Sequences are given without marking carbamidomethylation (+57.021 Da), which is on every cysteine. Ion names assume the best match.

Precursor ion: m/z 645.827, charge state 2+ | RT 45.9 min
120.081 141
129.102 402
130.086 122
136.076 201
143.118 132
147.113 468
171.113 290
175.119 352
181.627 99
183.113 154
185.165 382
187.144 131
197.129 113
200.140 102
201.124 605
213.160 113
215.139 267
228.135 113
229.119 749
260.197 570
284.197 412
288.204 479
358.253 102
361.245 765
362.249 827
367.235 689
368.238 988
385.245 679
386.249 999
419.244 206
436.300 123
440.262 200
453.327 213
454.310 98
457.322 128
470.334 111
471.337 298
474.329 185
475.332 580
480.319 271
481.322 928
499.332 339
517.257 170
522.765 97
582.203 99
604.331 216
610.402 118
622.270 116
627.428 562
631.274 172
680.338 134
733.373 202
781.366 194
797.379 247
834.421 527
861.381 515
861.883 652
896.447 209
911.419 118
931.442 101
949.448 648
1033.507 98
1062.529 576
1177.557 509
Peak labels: y1 +K 147.113, y5 604.331, y6 +E 733.373, y7 +T 834.421, y8 +D 949.448, y9 +L 1062.529, y10 +D 1177.557, b2 +ID 229.119, y1-H2O 129.102, y1-NH3 130.086, y8-H2O 931.442, y9-H2O^2+ 522.765, a2 201.124
Peptide: IDLDTETEQVK
Confidence: 99%
Calculated mass: 1289.6351 Da; Matched intensity: 24%; Cleavages seen: 7 of 10; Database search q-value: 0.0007; Protein's organism: Cricetulus griseus; Neutral mass: 1289.639 Da; Order not fixed by the main ion series: T7-V10

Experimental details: Sample from Cricetulus griseus. Experimental condition: strain: CHO-K1GS (non-antibody producing); material: cell pellet; medium: CD FortiCHO with 4 mM L-glutamine; treatment: cycloheximide before harvest; dose: 100 µg/ml for 5 min; time: 96 h (exponential phase). Protease used: trypsin. Tandem mass spectra were obtained on Orbitrap Eclipse by means of HCD fragmentation.